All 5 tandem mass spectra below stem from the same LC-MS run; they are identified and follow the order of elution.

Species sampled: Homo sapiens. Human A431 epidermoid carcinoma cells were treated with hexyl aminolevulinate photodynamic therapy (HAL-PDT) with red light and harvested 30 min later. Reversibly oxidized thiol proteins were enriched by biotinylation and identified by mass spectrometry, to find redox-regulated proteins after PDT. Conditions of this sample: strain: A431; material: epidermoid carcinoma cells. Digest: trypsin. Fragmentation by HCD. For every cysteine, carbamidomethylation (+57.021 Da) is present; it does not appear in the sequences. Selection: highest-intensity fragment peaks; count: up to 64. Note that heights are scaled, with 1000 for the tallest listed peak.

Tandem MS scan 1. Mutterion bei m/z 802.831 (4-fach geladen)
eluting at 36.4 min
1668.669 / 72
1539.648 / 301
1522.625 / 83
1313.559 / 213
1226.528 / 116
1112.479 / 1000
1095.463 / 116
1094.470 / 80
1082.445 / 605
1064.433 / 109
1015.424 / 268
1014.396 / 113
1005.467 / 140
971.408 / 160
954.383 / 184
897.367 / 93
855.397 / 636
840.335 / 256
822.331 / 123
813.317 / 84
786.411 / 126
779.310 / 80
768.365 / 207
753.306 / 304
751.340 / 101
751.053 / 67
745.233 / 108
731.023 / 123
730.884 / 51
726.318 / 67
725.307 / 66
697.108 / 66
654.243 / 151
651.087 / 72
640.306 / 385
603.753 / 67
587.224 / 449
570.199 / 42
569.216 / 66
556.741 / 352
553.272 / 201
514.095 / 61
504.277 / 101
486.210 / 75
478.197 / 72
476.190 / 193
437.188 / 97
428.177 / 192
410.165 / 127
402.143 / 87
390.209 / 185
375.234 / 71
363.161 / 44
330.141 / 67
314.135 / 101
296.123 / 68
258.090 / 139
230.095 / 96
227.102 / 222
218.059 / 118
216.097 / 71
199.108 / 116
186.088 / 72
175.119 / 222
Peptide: GGQGHGCVSGGQPSGCGQPESNPCSQSYSQR picked at isotope +1
Conf.: 90%
Competing matches: n/a
Organism: Homo sapiens; Observed mass: 3207.295 Da (M+1 peak)
Ions assigned:
- y1, 175.119
- int(GQ), 186.088
- int(PE-CO), 199.108
- int(SQ), 216.097
- int(GC), 218.059
- int(PE), 227.102
- int(PC-CO), 230.095
- int(PC), 258.090
- int(PES-H2O), 296.123
- int(PES), 314.135
- int(SGGQ), 330.141
- y3, 390.209
- int(PSGC), 402.143
- int(PESN), 428.177
- b5, 437.188
- y4, 553.272
- y9 2+, 556.741
- int(PSGCGQ), 587.224
- y5, 640.306
- b7, 654.243
- y6-NH3, 751.340
- b8, 753.306
- y6, 768.365
- b9-H2O, 822.331
- b9, 840.335
- y7, 855.397
- b10, 897.367
- b11, 954.383
- y17 2+, 971.408
- y8, 1015.424
- b12-H2O, 1064.433
- b12, 1082.445
- y9-H2O, 1094.470
- y9-NH3, 1095.463
- y9, 1112.479
- y10, 1226.528
- y11, 1313.559
- y13-NH3, 1522.625
- y13, 1539.648
- b18, 1668.669

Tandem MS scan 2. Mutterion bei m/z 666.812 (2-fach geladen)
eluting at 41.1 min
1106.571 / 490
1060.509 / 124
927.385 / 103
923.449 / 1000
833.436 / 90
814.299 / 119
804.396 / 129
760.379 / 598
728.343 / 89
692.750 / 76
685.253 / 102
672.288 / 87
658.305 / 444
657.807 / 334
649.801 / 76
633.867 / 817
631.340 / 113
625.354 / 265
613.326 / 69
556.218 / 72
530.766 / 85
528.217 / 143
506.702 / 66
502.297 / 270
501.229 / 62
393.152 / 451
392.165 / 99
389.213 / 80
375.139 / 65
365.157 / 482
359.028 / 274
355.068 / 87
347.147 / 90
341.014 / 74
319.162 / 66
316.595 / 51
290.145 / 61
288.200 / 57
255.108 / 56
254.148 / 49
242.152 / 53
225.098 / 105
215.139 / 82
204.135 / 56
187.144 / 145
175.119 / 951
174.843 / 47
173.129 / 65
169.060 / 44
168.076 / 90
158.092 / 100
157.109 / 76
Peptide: QGSHYEQ(deam)LVDR
Conf.: 99%
Competing matches: n/a
Organism: Homo sapiens; Observed mass: 1331.609 Da
Ions assigned:
- y1-H2O, 157.109
- a2, 158.092
- b2-H2O, 168.076
- b2-NH3, 169.060
- y1, 175.119
- int(SH), 225.098
- b3-H2O, 255.108
- y2, 290.145
- y3, 389.213
- b4-H2O, 392.165
- b4-NH3, 393.152
- y4, 502.297
- b5-NH3, 556.218
- y5-H2O, 613.326
- y5, 631.340
- precursor-H2O 2+, 657.807
- precursor-NH3 2+, 658.305
- b6-NH3, 685.253
- y6, 760.379
- b7-NH3, 814.299
- y7, 923.449
- b8-NH3, 927.385
- y8, 1060.509

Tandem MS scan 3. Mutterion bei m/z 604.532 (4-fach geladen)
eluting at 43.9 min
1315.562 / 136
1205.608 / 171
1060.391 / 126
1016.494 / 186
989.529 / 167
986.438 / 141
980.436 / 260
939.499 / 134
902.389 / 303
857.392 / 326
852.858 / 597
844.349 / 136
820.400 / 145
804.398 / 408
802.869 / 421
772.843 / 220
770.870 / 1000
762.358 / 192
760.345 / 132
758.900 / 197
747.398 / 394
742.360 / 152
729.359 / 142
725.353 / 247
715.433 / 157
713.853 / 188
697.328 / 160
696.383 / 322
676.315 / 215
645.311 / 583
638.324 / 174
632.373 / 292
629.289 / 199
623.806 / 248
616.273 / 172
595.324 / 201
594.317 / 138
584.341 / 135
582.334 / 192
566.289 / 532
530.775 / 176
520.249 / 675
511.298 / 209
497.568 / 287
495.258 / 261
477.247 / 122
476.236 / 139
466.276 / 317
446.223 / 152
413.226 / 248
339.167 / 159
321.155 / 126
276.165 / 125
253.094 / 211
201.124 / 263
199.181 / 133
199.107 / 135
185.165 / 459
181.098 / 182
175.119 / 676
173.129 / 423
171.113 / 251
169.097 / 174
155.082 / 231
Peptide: PGTTVGVVCATDRDEPDTMHTR
Conf.: 99%
Competing matches: n/a
Organism: Homo sapiens; Observed mass: 2414.099 Da
Ions assigned:
- b2, 155.082
- y1, 175.119
- y2, 276.165
- b4-H2O, 339.167
- y3, 413.226
- b6-H2O, 495.258
- y10 2+, 629.289
- y5, 645.311
- y6, 760.345
- y13 2+, 772.843
- y14-NH3 2+, 844.349
- y14 2+, 852.858
- y7, 857.392
- y15 2+, 902.389
- y17 2+, 980.436
- y8, 986.438

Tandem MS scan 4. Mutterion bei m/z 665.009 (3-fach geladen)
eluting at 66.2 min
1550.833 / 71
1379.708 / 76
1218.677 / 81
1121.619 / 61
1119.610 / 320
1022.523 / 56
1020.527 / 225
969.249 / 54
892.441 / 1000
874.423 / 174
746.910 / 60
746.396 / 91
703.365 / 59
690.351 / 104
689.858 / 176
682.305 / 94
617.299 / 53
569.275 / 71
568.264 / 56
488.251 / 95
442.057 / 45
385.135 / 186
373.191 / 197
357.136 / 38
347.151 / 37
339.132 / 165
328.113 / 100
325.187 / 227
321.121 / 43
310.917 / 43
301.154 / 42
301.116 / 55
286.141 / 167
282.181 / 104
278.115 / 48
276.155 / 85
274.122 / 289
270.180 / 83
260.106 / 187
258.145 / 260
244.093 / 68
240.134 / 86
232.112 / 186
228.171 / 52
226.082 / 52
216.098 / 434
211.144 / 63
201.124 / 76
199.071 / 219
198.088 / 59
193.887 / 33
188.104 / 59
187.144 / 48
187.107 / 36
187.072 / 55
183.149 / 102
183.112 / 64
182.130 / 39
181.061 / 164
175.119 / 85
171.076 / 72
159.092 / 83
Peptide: TNEGVLCVVKPLNYEEK picked at isotope +1
Conf.: 90%
Competing matches: n/a
Organism: Homo sapiens; Observed mass: 1992.005 Da (M+1 peak)
Ions assigned:
- int(PL-CO), 183.149
- int(EG), 187.072
- a2, 188.104
- b2-H2O, 198.088
- b2-NH3, 199.071
- int(PL), 211.144
- b2, 216.098
- int(NE-H2O), 226.082
- int(VK), 228.171
- int(CV-CO), 232.112
- int(NE), 244.093
- y2-H2O, 258.145
- int(CV), 260.106
- int(GVL), 270.180
- int(LC), 274.122
- y2, 276.155
- int(NY), 278.115
- int(EGV), 286.141
- int(NEG), 301.116
- int(PLN), 325.187
- b3-NH3, 328.113
- int(VLC), 373.191
- b4-NH3, 385.135
- int(PLNY), 488.251
- y4, 568.264
- y5, 682.305
- y11 2+, 689.858
- y12 2+, 746.396
- y7-H2O, 874.423
- y7, 892.441
- y8, 1020.527
- y9, 1119.610
- y10, 1218.677

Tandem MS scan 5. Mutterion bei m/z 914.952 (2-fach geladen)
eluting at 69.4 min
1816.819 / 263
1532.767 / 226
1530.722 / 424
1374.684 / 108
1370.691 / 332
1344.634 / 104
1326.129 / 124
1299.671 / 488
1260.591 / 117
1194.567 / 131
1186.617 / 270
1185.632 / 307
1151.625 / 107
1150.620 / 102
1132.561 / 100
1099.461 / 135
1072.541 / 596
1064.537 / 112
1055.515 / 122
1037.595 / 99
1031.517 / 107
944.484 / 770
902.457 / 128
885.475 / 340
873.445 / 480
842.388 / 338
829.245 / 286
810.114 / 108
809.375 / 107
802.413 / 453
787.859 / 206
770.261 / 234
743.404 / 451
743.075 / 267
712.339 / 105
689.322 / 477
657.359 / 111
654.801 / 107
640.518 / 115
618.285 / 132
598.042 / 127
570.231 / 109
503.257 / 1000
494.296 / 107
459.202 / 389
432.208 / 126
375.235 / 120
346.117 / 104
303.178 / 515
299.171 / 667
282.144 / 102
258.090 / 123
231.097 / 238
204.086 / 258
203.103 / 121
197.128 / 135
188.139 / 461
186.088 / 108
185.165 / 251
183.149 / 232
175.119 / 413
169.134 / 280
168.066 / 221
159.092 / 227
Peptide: (ac)-KQCANLQAAIADAEQR
Conf.: 98%
Competing matches: n/a
Observed mass: 1827.889 Da
Ions assigned:
- y1, 175.119
- int(AN), 186.088
- b2-NH3, 282.144
- b2, 299.171
- y2, 303.178
- int(CAN), 346.117
- b3, 459.202
- y4, 503.257
- y5, 618.285
- y6, 689.322
- y7, 802.413
- y8, 873.445
- y9, 944.484
- y10-NH3, 1055.515
- y10, 1072.541
- y11, 1185.632
- y12, 1299.671
- y13, 1370.691
- y14, 1530.722